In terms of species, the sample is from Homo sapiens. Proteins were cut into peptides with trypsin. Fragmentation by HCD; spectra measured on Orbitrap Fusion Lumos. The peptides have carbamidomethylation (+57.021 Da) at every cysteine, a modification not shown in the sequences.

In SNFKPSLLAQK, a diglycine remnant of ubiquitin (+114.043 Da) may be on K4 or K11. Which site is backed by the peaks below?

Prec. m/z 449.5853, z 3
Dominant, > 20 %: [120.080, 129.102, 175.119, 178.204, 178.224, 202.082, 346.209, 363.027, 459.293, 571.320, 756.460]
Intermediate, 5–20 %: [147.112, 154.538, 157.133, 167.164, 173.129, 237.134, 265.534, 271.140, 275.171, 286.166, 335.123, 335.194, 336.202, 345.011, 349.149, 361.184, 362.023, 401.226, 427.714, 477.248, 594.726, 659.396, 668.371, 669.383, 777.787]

The modification sits at K4, so the peptide is SNFK[+114.0429]PSLLAQK. The signal assigned to y3 at 346.209, y4 at 459.293 and y7 at 756.460 is compatible with K4 and not with K11.

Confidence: firm
Ion assignments: 147.112 (y1), 275.171 (y2), 346.209 (y3), 459.293 (y4), 756.460 (y7), 202.082 (b2), 349.149 (b3), 129.102 (y1-H2O), 120.080 (immonium F)